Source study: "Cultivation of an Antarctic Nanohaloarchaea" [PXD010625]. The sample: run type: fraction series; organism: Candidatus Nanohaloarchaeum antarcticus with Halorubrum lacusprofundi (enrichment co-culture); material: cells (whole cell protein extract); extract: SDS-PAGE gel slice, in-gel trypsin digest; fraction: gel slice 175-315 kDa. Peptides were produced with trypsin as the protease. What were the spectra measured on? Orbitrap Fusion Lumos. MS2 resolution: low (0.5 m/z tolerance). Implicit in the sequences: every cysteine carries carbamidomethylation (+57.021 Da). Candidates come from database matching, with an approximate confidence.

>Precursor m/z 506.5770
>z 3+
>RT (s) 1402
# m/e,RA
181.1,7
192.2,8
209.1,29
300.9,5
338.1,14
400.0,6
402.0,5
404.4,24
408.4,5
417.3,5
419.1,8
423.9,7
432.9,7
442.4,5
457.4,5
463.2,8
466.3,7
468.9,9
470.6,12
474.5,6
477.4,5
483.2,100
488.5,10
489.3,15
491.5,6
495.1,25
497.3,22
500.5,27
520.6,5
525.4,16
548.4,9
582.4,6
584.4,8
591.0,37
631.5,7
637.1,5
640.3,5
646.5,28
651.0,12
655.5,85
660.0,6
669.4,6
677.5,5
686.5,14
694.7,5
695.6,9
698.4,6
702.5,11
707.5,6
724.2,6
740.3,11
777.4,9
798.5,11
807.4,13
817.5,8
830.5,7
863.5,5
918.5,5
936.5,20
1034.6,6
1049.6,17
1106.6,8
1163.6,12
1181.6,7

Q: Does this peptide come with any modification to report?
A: None.

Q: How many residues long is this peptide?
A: 13 residues in total.

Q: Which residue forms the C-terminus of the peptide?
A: Lysine, K.

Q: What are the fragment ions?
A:
ion	m/z
y4	408.4
y7 +NRE	807.4
y8 +E	936.5
y8(2+)	468.9
y9 +I	1049.6
y9(2+)	525.4
y10(2+) +M	591.0
y11(2+) +E	655.5
y12(3+) +H	483.2
b2 +AH	209.1
b3 +E	338.1
b5 +MI	582.4
b10(2+)	584.4
b12(2+) +FG	686.5
y8-18	918.5
y11-18(2+)	646.5
b12-18(2+)	677.5
a2	181.1
y7(2+) or b7-18(2+)	404.4
precursor-18(3+)	500.5

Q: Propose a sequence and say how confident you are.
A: AHEMIENREGFGK
P(correct): 99%
Alternatives: n/a

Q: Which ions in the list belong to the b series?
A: b2, b3, b5, b10 and b12.

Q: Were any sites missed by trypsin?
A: 1; cleavage was missed after R8.

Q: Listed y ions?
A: y4, y7, y8, y9, y10, y11 and y12.

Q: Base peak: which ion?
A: The m/z 483.2 peak is y12(3+), meaning the last 12 residues (HEMIENREGFGK), charge 3+.